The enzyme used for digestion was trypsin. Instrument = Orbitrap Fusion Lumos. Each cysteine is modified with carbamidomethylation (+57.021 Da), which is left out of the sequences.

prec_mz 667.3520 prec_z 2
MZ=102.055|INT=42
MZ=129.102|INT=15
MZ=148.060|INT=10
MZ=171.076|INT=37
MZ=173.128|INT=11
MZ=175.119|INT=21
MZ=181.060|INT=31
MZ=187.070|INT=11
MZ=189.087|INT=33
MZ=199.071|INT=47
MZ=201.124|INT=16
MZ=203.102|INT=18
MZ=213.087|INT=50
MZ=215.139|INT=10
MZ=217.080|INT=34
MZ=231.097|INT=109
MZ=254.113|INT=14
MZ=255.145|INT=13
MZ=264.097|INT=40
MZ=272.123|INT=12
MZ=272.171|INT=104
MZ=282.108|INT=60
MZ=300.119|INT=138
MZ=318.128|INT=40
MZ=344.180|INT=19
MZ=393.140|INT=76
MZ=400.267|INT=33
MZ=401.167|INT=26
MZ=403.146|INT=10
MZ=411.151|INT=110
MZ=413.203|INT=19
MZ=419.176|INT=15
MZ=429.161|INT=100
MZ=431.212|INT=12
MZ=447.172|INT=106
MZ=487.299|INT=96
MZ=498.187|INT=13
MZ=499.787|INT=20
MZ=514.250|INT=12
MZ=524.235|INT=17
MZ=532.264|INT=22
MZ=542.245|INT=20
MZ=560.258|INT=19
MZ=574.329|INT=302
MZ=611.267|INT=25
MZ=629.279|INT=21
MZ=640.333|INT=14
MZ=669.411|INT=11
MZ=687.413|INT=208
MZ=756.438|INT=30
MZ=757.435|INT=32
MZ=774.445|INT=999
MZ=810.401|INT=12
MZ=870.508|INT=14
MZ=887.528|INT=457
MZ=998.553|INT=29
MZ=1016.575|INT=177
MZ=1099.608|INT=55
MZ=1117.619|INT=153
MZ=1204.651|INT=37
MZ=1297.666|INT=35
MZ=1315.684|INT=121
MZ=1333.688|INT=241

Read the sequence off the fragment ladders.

Precursor (2+) at m/z 667.3520: neutral mass 1332.689 Da.

Start at 19.018 (water plus a proton) and follow the y series from the C-terminus:
y1 175.119: +156.101 = R
y2 272.171: +97.052 = P
y3 400.267: +128.096 = K
y4 487.299: +87.032 = S
y5 574.329: +87.030 = S
y6 687.413: +113.084 = L/I
y7 774.445: +87.032 = S
y8 887.528: +113.083 = L/I
y9 1016.575: +129.047 = E
y10 1117.619: +101.044 = T
y11 1204.651: +87.032 = S
Whole peptide (MH+) minus the last y ion: 129.05 = E

In the b series, reading runs from the N-terminus and begins at a proton (1.007):
b2 217.080: +216.073 = a gap that fits D + T, or E + S (order open)
b3 318.128: +101.048 = T
b4 447.172: +129.044 = E
b5 560.258: +113.086 = L/I

Assigned peptide ESTEISLSSKPR, theoretical mass 1332.689 Da. The mass differences alone cannot distinguish L from I.

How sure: 0.99
Labelled peaks: 175.119 [y1], 272.171 [y2], 400.267 [y3], 487.299 [y4], 574.329 [y5], 687.413 [y6], 774.445 [y7], 887.528 [y8], 1016.575 [y9], 1117.619 [y10], 1204.651 [y11], 217.080 [b2], 318.128 [b3], 447.172 [b4], 560.258 [b5], 255.145 [y2-NH3], 756.438 [y7-H2O], 870.508 [y8-NH3], 998.553 [y9-H2O], 499.787 [y9-H2O++], 1099.608 [y10-H2O], 199.071 [b2-H2O], 300.119 [b3-H2O], 429.161 [b4-H2O], 542.245 [b5-H2O], 629.279 [b6-H2O], 102.055 [a1], 189.087 [a2], 419.176 [a4], 532.264 [a5], 1333.688 [p], 173.128 [int. IS-CO], 201.124 [int. IS], 203.102 [int. TE-CO], 213.087 [int. TE-H2O], 231.097 [int. TE], 344.180 [int. TEI], 431.212 [int. STEI]